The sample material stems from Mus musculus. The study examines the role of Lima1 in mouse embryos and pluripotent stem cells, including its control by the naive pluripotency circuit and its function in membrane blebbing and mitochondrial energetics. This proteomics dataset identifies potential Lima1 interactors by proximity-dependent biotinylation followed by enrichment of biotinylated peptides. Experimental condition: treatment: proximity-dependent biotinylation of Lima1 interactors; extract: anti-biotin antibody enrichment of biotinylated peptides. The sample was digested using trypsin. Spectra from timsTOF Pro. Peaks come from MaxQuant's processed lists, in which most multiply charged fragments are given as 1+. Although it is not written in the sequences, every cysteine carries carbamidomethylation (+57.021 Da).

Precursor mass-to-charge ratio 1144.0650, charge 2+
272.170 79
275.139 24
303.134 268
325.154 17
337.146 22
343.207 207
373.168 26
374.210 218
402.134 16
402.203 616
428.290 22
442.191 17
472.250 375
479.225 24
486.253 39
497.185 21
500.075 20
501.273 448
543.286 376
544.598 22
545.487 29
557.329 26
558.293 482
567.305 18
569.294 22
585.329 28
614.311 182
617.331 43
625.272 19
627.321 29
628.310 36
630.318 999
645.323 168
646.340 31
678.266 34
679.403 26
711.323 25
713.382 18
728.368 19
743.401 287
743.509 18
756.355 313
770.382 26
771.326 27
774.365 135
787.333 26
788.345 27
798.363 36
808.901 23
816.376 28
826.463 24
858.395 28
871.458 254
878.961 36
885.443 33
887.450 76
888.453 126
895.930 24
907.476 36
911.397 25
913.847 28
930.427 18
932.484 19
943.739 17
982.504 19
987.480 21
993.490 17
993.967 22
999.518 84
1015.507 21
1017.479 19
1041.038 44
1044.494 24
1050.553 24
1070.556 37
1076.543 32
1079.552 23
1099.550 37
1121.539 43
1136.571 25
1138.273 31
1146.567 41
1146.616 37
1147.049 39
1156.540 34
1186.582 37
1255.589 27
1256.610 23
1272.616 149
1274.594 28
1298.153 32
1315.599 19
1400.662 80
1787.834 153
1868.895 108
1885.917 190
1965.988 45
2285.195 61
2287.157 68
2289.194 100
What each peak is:
y2 +PR 272.170
y3 +A 343.207
y4 +E 472.250
y5 +A 543.286
y6 +S 630.318
y7 +L 743.401
y8 +Q 871.458
y9 +Q 999.518
y10 +A 1070.556
y12 +SD 1272.616
y13 +Q 1400.662
y18 1885.917
b2 +(ac)-M(ox)L 303.134
b3 +V 402.203
b4 +V 501.273
b5 +G 558.293
b6 +S 645.323
b7 +E 774.365
b8 +L 887.450
b9 +Q 1015.507
y12-17 1255.589
y18-17 1868.895
b7-18 756.355
a2 275.139
a3 374.210
a6 617.331
int VGSE 373.168
Match: (ac)-M(ox)LVVGSELQSDAQQLSAEAPR (near certain)
Molecular formula: C95H159N27O36S | Calculated mass: 2286.1162 Da | Protein match: Thymidylate synthase (Tyms, P07607) | Observed mass: 2286.115 Da | Residues the ladder does not order: M1-L2, S10-D11, P20-R21